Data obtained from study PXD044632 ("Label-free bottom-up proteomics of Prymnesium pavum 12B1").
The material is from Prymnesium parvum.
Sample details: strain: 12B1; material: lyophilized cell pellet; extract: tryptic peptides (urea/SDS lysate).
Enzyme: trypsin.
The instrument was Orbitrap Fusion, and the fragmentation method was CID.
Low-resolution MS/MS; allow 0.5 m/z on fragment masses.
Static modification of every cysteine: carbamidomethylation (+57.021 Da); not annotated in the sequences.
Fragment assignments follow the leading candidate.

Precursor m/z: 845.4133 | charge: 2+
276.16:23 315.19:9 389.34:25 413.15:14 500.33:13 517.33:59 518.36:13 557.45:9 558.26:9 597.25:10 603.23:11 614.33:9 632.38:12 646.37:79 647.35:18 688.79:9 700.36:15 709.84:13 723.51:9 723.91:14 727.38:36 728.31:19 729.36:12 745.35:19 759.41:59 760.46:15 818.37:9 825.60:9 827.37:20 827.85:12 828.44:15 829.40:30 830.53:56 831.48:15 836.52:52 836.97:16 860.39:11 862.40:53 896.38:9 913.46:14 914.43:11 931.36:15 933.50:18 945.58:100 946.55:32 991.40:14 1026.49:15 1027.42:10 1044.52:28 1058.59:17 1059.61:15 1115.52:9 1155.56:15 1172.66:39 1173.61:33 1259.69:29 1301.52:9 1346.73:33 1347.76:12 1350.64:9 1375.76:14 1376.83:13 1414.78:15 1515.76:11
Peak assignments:
276.16: y2
389.34: y3
517.33: y4
646.37: y5
759.41: y6
830.53: y7
945.58: y8
1058.59: y9
1172.66: y10
1259.69: y11
1346.73: y12
723.51: y13++
632.38: b6
745.35: b7
860.39: b8
931.36: b9
1044.52: b10
1301.52: b12
1414.78: b13
1515.76: b14
413.15: b4-H2O
614.33: b6-H2O
727.38: b7-H2O
913.46: b9-H2O
1026.49: b10-H2O
1155.56: b11-H2O
500.33: y4-NH3 or b5-H2O
836.52: p-H2O++
647.35: y5 13C
760.46: y6 13C
831.48: y7 13C
946.55: y8 13C
1027.42: b10-H2O 13C
1347.76: y12 13C
Likeliest peptide: EDVSSNLDALEQLTR
How sure: 0.99
PTMs: none | Chemical formula: C69H116N20O29 | Monoisotopic mass: 1688.8217 Da | Precursor mass error: -5.7 ppm | Bonds covered: 13 of 14 | Stretches of unproven order: E1-D2